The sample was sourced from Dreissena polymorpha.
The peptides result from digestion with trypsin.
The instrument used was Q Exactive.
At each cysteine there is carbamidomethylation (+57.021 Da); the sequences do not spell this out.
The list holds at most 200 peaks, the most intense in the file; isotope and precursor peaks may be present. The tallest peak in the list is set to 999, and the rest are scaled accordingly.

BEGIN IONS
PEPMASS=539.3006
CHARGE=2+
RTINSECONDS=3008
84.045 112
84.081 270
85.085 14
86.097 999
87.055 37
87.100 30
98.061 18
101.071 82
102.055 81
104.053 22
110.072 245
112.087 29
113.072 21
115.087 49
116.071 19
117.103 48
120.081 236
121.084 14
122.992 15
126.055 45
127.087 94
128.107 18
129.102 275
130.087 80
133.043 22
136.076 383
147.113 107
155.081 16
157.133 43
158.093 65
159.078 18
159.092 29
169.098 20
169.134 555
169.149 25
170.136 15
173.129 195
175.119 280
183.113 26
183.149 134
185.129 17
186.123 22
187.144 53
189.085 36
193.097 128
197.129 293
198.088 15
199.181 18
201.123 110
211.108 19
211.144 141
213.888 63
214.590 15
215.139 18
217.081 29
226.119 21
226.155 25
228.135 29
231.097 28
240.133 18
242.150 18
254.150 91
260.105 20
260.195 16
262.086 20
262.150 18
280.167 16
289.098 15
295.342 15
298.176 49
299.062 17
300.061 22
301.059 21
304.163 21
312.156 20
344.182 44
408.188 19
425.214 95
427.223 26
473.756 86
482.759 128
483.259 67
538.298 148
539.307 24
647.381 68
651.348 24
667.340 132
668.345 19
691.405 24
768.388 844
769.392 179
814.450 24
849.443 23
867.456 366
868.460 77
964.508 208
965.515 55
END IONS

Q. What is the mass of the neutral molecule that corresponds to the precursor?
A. Neutral mass = 2 × (m/z − 1.00728) = 1076.587 Da.

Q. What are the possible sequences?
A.
#1 IPVTELYSR - very strong, 99%

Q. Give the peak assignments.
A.
* 86.10 = immonium L/I
* 768.39 = y6
* 169.13 = internal-PV-28
* 136.08 = immonium Y
* 867.46 = y7
* 197.13 = internal-PV
* 175.12 = y1
* 964.51 = y8
* 173.13 = internal-VT-28
* 769.39 = y6 M+1
* 211.14 = b2
* 183.15 = a2
* 667.34 = y5
* 482.76 = y8^2+
* 84.05 = immonium E-18
* 201.12 = internal-VT
* 425.21 = y3
* 473.76 = y8-18^2+
* 102.06 = immonium E
* 868.46 = y7 M+1
* 483.26 = y8^2+ M+1
* 158.09 = y1-17
* 965.52 = y8 M+1
* 298.18 = internal-PVT
* 344.18 = internal-TEL
* 87.10 = immonium L/I M+1
* 112.09 = immonium R-17
* 231.10 = internal-TE
* 183.11 = internal-VT-18
* 849.44 = y7-18
* 668.35 = y5 M+1
* 408.19 = y3-17
* 262.15 = y2
* 280.17 = internal-PVT-18
* 170.14 = internal-PV-28 M+1

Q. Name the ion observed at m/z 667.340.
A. The peak at m/z 667.340 is the ion y5, which here means the last 5 residues (ELYSR), charge 1+.

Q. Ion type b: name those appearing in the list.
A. b2.

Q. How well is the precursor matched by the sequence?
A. Compared with the calculated m/z (539.3006), the error amounts to 0.0 ppm.